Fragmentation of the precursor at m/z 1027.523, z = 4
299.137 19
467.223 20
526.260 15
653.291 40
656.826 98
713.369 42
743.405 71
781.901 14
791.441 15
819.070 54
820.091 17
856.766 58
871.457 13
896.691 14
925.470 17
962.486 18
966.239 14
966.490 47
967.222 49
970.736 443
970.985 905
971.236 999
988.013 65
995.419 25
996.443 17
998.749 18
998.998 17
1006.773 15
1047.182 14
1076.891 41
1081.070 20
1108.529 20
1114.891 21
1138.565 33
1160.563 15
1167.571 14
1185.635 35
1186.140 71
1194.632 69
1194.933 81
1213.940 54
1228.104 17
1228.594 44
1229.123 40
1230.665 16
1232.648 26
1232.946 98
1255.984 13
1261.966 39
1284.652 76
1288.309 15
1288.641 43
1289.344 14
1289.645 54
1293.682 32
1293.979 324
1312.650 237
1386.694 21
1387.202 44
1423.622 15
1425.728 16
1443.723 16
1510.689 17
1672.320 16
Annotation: 743.405 [y6], 871.457 [y8], 1312.650 [y12], 656.826 [y12++], 1425.728 [y13], 713.369 [y13++], 781.901 [y14++], 988.013 [y18++], 1185.635 [y22++], 1293.682 [y24++], 1386.694 [y26++], 962.486 [y27+++], 1114.891 [y31+++], 1138.565 [y32+++], 1293.979 [y38+++], 970.736 [y38++++], 526.260 [b6], 1284.652 [y24-H2O++], 299.137 [int PSGG], 467.223 [int PSGGPA], 970.985 [y38++++ 13C], 971.236 [y38++++ 13C2], 1186.140 [y22++ 13C], 1387.202 [y26++ 13C]
Peptide: VQPSGGPAADQDVLGEESPLGKPAMLHLPSEQGAPETLQR (prob. 0.90)
Formula: C176H284N50O61S | Calculated mass: 4106.0379 Da | Protein: NF-kappa-B essential modulator (IKBKG, Q9Y6K9) | Protein positions: 14-53 | Protein's organism: Homo sapiens | Measured neutral mass: 4106.063 Da | Order not shown by the fragments: V1-Q2, P3-G6, P7-A8, D10-V13, G15-E16, E17-S18, P19-K22, P23-L26, P29-Q32, G33-A34, P35-R40

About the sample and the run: The sample analysed here came from Homo sapiens. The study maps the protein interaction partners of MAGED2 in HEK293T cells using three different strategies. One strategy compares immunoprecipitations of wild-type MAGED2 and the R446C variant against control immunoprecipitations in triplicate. Conditions of this sample: strain: HEK293T; material: cells. Fragmentation | HCD.